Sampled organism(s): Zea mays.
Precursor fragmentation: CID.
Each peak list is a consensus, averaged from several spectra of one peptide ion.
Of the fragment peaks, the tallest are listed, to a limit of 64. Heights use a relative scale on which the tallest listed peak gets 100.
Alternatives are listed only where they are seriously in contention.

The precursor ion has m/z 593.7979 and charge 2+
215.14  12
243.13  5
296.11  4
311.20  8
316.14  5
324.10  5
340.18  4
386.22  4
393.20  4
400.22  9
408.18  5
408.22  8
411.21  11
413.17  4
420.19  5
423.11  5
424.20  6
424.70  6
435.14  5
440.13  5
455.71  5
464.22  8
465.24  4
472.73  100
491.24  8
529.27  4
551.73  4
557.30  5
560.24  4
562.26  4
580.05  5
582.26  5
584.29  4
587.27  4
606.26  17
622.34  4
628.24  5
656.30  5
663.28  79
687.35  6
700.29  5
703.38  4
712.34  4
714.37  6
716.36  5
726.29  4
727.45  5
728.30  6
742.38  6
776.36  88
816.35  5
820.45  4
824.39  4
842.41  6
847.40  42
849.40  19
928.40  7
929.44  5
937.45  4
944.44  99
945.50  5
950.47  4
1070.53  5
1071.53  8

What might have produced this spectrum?
EIPALGDANMR
Conf.: very strong
Other possibilities: none

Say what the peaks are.
420.19 is y3 +NMR | 491.24 is y4 +A | 606.26 is y5 +D | 663.28 is y6 +G | 776.36 is y7 +L | 847.40 is y8 +A | 424.20 is y8(2+) | 944.44 is y9 +P | 472.73 is y9(2+) | 529.27 is y10(2+) +I | 243.13 is b2 +EI | 340.18 is b3 +P | 411.21 is b4 +A | 464.22 is y9-NH3(2+) | 393.20 is b4-H2O | 215.14 is a2 | 424.70 is y8(2+) isotope

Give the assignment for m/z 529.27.
At m/z 529.27 the ion is y10(2+), which denotes the last 10 residues (IPALGDANMR), charge 2+.

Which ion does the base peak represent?
m/z 472.73 is labelled y9(2+), which refers to the last 9 residues (PALGDANMR), charge 2+.